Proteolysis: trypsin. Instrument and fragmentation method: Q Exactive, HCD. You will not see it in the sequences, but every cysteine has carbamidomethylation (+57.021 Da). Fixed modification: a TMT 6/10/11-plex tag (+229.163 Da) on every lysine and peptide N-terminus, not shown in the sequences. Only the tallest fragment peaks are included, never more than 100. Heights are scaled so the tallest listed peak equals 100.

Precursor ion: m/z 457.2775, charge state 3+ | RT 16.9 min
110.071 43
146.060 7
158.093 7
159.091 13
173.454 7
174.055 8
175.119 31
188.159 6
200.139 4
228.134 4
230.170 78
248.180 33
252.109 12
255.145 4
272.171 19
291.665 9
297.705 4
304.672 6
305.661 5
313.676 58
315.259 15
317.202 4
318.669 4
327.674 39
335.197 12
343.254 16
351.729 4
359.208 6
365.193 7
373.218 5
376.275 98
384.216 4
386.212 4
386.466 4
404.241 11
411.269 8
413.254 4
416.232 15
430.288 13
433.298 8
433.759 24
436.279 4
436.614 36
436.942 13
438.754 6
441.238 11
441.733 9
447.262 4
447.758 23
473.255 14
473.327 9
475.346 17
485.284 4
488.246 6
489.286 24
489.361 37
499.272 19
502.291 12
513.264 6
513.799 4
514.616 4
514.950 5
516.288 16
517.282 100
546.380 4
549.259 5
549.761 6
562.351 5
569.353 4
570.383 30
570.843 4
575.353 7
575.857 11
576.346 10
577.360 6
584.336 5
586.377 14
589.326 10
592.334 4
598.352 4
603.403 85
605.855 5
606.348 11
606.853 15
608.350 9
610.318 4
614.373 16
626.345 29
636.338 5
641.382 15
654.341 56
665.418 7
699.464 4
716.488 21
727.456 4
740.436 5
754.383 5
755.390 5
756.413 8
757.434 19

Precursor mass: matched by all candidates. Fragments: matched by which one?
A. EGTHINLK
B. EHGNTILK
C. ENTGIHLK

It is A, EGTHINLK.

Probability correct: 0.99
Annotated peaks: H immonium at 110.071, intact tag at 230.170, b4-H2O++ at 318.669, b4++ at 327.674, internal-HIN at 365.193, y1+ at 376.275, b5++ at 384.216, b2+ at 416.232, b6++ at 441.238, a3+ at 489.286, y2+ at 489.361, b3-H2O+ at 499.272, b3+ at 517.282, y3-NH3+ at 586.377, y3+ at 603.403, a4+ at 626.345, b4+ at 654.341, y4-NH3+ at 699.464, y4+ at 716.488